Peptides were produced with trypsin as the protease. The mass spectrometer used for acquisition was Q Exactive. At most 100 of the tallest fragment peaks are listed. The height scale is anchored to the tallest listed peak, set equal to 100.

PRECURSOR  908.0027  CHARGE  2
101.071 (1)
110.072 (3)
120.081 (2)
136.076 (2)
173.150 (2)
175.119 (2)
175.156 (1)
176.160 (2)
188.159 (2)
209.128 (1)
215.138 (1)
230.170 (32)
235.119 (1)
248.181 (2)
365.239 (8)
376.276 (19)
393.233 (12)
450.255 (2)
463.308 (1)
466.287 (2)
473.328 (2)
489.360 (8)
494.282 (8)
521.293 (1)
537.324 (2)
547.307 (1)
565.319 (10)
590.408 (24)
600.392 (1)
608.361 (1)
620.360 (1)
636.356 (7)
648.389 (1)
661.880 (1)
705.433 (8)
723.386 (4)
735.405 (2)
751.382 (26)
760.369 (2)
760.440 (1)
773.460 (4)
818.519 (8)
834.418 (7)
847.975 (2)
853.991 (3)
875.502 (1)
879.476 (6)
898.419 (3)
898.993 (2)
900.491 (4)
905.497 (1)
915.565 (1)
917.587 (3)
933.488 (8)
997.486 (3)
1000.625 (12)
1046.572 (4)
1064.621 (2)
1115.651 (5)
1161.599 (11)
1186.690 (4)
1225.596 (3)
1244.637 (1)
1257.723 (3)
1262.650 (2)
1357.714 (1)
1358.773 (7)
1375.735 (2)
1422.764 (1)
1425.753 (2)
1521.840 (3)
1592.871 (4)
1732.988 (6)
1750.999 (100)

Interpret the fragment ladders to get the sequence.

The 2+ precursor ion, m/z 908.0027, has neutral mass 1813.991 Da.

For the y series, read from the C-terminus and start from water plus a proton (19.018):
y1 376.276: +357.258 = K(+229.16)
y2 489.360: +113.084 = L/I
y3 590.408: +101.048 = T
y4 705.433: +115.025 = D
y5 818.519: +113.086 = L/I
y6 917.587: +99.068 = V
y7 1064.621: +147.034 = M(+15.99)
y? 1422.764: +358.143 = an unresolved gap
Delta (MH+ - last y): 392.23 = Y with the terminal +229.16

b ladder as read from the N-terminus, with a proton (1.007) as the base:
b1 393.233: +392.226 = Y with the terminal +229.16
b2 494.282: +101.049 = T
b3 565.319: +71.037 = A
b4 636.356: +71.037 = A
b5 751.382: +115.026 = D
b6 898.419: +147.037 = M(+15.99)
b7 997.486: +99.067 = V
b9 1225.596: +228.110 = a gap (could be D + L/I, or E + V, or M + P, in either order)
The whole peptide (MH+ - H2O) lies 571.39 above the last b ion, matching an unresolved gap

Sequence matched: [TMT6plex]-YTAADM[Oxidation]VIDTLK[TMT6plex] (theoretical mass 1813.990 Da). The masses do not tell L from I, so that choice is not read from the ladders.

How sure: firm, 99%
Labelled peaks:
376.276,y1
489.360,y2
590.408,y3
705.433,y4
818.519,y5
917.587,y6
1064.621,y7
1422.764,y11
393.233,b1
494.282,b2
565.319,b3
636.356,b4
751.382,b5
898.419,b6
997.486,b7
1225.596,b9
1000.625,y7-CH4SO
1115.651,y8-CH4SO
1186.690,y9-CH4SO
1257.723,y10-CH4SO
1358.773,y11-CH4SO
547.307,b3-H2O
834.418,b6-CH4SO
933.488,b7-CH4SO
1046.572,b8-CH4SO
1161.599,b9-CH4SO
1262.650,b10-CH4SO
1375.735,b11-CH4SO
365.239,a1
466.287,a2
537.324,a3
608.361,a4
723.386,a5
898.993,precursor-H2O++
136.076,imm. Y
230.170,tag ion